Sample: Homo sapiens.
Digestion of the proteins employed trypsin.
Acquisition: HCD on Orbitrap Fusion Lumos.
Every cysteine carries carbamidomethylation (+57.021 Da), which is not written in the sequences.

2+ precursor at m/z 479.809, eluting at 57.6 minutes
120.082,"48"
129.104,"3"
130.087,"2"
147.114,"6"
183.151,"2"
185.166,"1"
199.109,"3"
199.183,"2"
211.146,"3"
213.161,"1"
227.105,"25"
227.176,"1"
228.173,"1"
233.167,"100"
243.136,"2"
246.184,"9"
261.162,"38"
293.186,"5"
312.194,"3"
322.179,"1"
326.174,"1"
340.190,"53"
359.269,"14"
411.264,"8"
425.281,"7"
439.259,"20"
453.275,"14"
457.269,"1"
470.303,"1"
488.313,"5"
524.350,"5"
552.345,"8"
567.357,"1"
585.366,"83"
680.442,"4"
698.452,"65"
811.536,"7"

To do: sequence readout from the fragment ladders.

The precursor ion at m/z 479.809 carries charge 2+, so its neutral mass is 957.603 Da.

Stepping through the y ions from the C-terminus, beginning from water plus a proton (19.018):
y1 147.114: +128.096 = K
y2 246.184: +99.070 = V
y3 359.269: +113.085 = L/I
y4 488.313: +129.044 = tentatively E
y5 585.366: +97.053 = P
y6 698.452: +113.086 = L/I
y7 811.536: +113.084 = L/I
From the last y ion to the whole peptide (MH+): 147.07 = F

From these steps alone: FLLP[129.044]LVK. Leu and Ile weigh the same, so both are written L.

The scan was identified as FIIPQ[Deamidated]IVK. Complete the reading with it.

129.044 = Q[Deamidated] (calculated 129.043)
Peptide mass: 957.590 Da (calculated).

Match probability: 99%
Interpreted peaks:
| m/z | ion |
|---|---|
| 120.082 | imm F |
| 129.104 | y1-18 |
| 130.087 | y1-17 |
| 147.114 | y1 |
| 183.151 | IP-28 internal |
| 185.166 | IV-28 internal |
| 199.109 | PQ[Deamidated]-28 internal |
| 199.183 | II-28 internal |
| 211.146 | IP internal |
| 213.161 | IV internal |
| 227.105 | PQ[Deamidated] internal |
| 227.176 | II internal |
| 228.173 | y2-18 |
| 233.167 | a2 |
| 243.136 | Q[Deamidated]I internal |
| 246.184 | y2 |
| 261.162 | b2 |
| 293.186 | y5^2+ |
| 340.190 | IPQ[Deamidated] internal |
| 359.269 | y3 |
| 439.259 | PQ[Deamidated]IV internal |
| 453.275 | IIPQ[Deamidated] internal |
| 470.303 | y4-18 |
| 488.313 | y4 |
| 585.366 | y5 |
| 698.452 | y6 |
| 811.536 | y7 |